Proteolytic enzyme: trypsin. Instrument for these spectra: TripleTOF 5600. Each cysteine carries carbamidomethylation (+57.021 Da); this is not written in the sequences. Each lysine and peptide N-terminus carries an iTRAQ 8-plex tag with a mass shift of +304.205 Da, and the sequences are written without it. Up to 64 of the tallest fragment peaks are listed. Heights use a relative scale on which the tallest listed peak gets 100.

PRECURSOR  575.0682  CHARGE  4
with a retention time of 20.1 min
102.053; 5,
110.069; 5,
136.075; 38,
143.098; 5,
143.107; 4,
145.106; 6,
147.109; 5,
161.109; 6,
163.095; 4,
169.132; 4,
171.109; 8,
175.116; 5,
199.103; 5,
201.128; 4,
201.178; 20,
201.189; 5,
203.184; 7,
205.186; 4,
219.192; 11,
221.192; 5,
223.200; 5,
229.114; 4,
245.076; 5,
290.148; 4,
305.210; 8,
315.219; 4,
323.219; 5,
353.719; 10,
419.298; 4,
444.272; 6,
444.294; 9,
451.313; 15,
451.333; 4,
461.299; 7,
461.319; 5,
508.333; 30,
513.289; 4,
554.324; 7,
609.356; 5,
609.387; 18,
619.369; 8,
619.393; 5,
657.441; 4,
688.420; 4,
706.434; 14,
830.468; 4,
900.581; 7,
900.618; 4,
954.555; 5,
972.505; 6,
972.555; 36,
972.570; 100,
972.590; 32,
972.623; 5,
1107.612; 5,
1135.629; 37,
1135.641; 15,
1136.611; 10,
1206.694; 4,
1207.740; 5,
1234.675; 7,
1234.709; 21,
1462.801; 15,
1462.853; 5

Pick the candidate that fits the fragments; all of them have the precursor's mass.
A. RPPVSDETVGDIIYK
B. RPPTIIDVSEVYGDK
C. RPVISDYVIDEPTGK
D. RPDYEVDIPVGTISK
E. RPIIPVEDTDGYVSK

Answer: C (RPVISDYVIDEPTGK). In terms of matched b and y ions, the counts are 2 for A, 2 for B, 11 for C, 2 for D and 3 for E.

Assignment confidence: very high
Peak assignments: 451.313 -> y1, 508.333 -> y2, 609.387 -> y3, 706.434 -> y4, 353.719 -> y4(2+), 461.319 -> b1, 657.441 -> b3, 972.570 -> b6, 1135.641 -> b7, 1234.709 -> b8, 1462.801 -> b10, 688.420 -> y4-18, 954.555 -> b6-18, 609.356 -> b8-17(2+), 1206.694 -> a8, 171.109 -> internal-PT-28, 199.103 -> internal-PT, 229.114 -> internal-ID, 245.076 -> internal-DE, 102.053 -> E immonium, 136.075 -> Y immonium, 305.210 -> whole tag